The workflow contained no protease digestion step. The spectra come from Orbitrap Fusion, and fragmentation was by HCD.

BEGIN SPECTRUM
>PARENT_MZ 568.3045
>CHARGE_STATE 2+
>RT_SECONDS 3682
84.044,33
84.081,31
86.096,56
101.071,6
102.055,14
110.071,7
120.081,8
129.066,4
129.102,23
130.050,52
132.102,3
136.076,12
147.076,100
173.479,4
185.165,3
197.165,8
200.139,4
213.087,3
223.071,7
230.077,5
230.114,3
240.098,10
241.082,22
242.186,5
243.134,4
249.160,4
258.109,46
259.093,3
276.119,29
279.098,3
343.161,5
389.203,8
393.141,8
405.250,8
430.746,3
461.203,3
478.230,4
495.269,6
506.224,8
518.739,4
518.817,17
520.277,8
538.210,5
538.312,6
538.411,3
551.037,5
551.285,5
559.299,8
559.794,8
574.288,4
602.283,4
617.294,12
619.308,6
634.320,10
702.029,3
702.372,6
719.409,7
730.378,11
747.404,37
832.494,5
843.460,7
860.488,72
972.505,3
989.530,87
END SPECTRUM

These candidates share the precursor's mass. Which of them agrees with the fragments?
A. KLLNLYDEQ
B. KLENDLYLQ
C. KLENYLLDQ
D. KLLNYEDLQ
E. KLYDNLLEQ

Answer: E (KLYDNLLEQ).

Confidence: confident
Peak identities: imm. E-18 at 84.044; imm. K-17 at 84.081; imm. L/I at 86.096; imm. Q at 101.071; imm. E at 102.055; y_1-18 at 129.066; y_1-17 at 130.050; imm. Y at 136.076; y_1 at 147.076; internal-DN at 230.077; b_2 at 242.186; internal-LE at 243.134; y_2-18 at 258.109; y_2-17 at 259.093; y_2 at 276.119; internal-YD at 279.098; internal-DNL at 343.161; y_3 at 389.203; internal-YDN at 393.141; b_3 at 405.250; b_7^2 at 430.746; b_8^2 at 495.269; internal-LYDN at 506.224; b_4 at 520.277; precursor-18^2 at 559.299; precursor-17^2 at 559.794; b_5-17 at 617.294; b_5 at 634.320; a_6 at 719.409; b_6-17 at 730.378; b_6 at 747.404; a_7 at 832.494; b_7-17 at 843.460; b_7 at 860.488; b_8-17 at 972.505; b_8 at 989.530